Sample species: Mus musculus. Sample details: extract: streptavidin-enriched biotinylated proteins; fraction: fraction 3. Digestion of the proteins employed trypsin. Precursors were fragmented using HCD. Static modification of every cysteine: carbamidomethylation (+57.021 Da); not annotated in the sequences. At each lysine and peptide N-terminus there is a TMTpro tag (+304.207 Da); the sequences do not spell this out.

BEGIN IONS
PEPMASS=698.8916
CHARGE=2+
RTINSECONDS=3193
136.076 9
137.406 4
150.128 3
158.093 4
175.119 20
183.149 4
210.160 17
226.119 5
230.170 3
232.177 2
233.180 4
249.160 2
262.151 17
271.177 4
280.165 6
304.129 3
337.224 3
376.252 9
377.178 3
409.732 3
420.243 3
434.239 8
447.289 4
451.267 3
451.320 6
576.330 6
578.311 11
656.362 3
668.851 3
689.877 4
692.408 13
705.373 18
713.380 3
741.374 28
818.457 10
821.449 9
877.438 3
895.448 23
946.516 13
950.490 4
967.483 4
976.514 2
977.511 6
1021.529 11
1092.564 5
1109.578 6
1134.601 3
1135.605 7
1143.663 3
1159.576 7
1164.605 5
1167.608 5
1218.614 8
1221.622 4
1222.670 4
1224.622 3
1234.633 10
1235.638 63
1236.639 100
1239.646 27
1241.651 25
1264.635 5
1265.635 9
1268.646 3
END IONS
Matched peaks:
175.119 y1 +R
451.267 y3 +YL
692.408 y5 +LQ
821.449 y6 +E
950.490 y7 +E
1021.529 y8 +A
376.252 b1 +A
447.289 b2 +A
576.330 b3 +E
705.373 b4 +E
818.457 b5 +L
946.516 b6 +Q
1109.578 b7 +Y
1222.670 b8 +L
158.093 y1-NH3
271.177 y2-NH3
434.239 y3-NH3
136.076 Y immonium
Proposed peptide: AAEELQYLR
Reliability: firm
Alternatives: none found
PTMs: only the fixed ones
Theoretical neutral mass: 1395.7683 Da
Precursor error: +0.3 ppm
Matched intensity: 25%
Source protein: Sorting nexin-13 (Snx13, Q6PHS6)
Location: 310-318
Organism: Mus musculus
Observed mass: 1395.769 Da